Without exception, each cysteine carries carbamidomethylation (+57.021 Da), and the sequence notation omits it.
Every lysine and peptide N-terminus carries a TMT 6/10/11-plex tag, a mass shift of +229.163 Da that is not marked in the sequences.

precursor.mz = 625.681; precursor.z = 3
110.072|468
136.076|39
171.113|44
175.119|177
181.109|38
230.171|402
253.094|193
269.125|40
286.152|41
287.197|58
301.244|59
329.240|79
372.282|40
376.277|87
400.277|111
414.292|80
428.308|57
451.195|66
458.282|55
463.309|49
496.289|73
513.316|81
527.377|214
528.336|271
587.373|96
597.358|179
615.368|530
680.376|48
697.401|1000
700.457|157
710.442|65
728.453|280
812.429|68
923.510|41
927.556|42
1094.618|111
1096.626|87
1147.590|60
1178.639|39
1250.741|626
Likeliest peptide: GLQSLPTHDPSPLQR
Estimated confidence: 0.99
Formula: C79[13C]4H136N23[15N]O25 | Intensity explained: 71% | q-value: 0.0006 | Precursor neutral mass: 1874.021 Da
Peak assignments: 175.119 y(1) +R | 513.316 y(4) +PLQ | 697.401 y(6) +PS | 812.429 y(7) +D | 1147.590 y(10) +PTH | 400.277 b(2) +GL | 528.336 b(3) +Q | 615.368 b(4) +S | 728.453 b(5) +L | 1178.639 b(9) | 286.152 y(2)-NH3 | 496.289 y(4)-NH3 | 680.376 y(6)-NH3 | 597.358 b(4)-H2O | 710.442 b(5)-H2O | 372.282 a(2) | 587.373 a(4) | 700.457 a(5) | 253.094 int. HD | 451.195 int. PTHD | 110.072 imm H | 230.171 intact tag

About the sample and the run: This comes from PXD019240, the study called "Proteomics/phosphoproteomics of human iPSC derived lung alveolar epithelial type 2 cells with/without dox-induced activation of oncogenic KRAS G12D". Sample source (organism): Homo sapiens. Conditions of this sample: strain: iPSC line with NKX2-1 GFP and SFTPC tdTomato reporters; material: iPSC-derived alveolar epithelial type 2 cells; genotype: doxycycline-inducible KRAS G12D in AAVS1; extract: whole proteome; tmt mix: doxycycline vs vehicle. Digested with trypsin. Measured on Q Exactive HF-X. Peaks come from MaxQuant's processed lists, in which most multiply charged fragments are given as 1+.